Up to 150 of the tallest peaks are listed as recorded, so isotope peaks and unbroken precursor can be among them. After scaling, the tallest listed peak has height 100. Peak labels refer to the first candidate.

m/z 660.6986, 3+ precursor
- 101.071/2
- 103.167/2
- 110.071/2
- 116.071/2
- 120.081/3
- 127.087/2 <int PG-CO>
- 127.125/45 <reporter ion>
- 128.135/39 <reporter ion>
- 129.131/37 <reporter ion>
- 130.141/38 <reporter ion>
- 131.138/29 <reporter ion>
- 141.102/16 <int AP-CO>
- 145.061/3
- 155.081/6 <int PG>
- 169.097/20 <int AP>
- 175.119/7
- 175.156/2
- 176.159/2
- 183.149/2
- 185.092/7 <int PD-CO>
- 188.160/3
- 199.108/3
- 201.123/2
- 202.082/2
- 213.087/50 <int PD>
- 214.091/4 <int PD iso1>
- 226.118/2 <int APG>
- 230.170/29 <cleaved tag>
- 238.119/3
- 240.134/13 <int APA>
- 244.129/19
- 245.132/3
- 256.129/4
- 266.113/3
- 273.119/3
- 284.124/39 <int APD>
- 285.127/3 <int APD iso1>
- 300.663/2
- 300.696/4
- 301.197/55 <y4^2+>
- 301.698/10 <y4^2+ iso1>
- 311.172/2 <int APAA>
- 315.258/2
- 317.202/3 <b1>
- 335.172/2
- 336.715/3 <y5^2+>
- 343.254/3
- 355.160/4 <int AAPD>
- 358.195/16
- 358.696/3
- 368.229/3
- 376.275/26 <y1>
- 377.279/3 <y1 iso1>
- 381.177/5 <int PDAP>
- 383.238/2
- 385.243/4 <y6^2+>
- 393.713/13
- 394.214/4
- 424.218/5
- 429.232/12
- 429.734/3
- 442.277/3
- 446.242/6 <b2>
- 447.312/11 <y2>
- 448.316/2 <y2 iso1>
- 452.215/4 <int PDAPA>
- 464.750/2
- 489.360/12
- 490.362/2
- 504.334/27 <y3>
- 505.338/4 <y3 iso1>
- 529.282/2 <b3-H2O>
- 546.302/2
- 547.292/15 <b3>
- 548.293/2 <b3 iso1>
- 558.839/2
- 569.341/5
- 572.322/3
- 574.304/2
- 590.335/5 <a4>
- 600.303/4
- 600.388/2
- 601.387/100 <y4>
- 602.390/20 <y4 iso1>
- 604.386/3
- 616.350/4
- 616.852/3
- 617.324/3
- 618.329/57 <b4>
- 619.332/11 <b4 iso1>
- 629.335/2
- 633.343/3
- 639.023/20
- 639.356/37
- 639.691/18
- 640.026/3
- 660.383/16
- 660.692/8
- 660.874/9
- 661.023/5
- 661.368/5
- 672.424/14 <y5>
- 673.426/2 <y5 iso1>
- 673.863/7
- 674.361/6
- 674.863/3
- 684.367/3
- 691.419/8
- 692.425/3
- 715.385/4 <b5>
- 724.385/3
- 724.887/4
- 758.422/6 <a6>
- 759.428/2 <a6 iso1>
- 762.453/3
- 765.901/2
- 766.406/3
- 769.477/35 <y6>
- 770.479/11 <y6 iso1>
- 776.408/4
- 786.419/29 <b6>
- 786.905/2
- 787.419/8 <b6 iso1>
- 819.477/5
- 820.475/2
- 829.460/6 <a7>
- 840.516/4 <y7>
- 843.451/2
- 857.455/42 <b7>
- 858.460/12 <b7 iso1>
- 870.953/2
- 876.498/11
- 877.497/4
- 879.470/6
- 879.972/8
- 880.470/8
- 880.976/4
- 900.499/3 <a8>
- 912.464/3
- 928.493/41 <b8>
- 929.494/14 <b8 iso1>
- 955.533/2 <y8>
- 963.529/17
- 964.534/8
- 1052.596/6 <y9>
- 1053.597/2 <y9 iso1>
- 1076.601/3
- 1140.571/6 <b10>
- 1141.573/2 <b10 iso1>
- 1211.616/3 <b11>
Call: (tmt)-SETAPAAAPDAPAPGAK(tmt) 99%
Formula: C81[13C]8H144N20[15N]2O28 | Error: +0.5 ppm | Share of listed intensity explained: 69% | Bond coverage: 16 of 16 | Observed mass: 1979.074 Da

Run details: The sample derives from Gallus gallus. Recorded for this sample: strain: specific-pathogen-free chicken; material: bursa of Fabricius; fraction: 5. Enzymatic digestion was performed using trypsin. The spectra come from Q Exactive Plus, and fragmentation was by HCD.